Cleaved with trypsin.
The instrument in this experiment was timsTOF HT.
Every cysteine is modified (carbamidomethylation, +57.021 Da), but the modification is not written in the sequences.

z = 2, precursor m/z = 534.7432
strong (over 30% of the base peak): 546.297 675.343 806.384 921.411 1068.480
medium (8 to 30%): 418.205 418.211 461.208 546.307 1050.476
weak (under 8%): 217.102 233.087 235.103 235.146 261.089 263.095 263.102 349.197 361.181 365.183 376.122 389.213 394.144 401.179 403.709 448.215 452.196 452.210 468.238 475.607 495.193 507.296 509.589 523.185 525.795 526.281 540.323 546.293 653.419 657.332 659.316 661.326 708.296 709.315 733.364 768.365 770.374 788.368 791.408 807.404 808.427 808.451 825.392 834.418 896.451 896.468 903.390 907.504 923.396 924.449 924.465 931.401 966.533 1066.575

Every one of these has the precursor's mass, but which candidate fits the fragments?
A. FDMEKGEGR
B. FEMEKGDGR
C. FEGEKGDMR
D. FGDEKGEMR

Answer: A
How many b and y ions match? 11 for A, 3 for B, 2 for C and 2 for D.

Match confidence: high, 99%
Peaks accounted for: {"235.103": "a(2)", "261.089": "int ME", "263.102": "b(2)", "361.181": "y(3)", "394.144": "b(3)", "401.179": "y(4)-NH3", "418.205": "y(4)", "452.210": "y(8)-H2O++", "461.208": "y(8)++", "495.193": "a(4)", "523.185": "b(4)", "546.297": "y(5)", "657.332": "y(6)-H2O", "675.343": "y(6)", "708.296": "b(6)", "788.368": "y(7)-H2O", "806.384": "y(7)", "903.390": "y(8)-H2O", "921.411": "y(8)", "1068.480": "precursor"}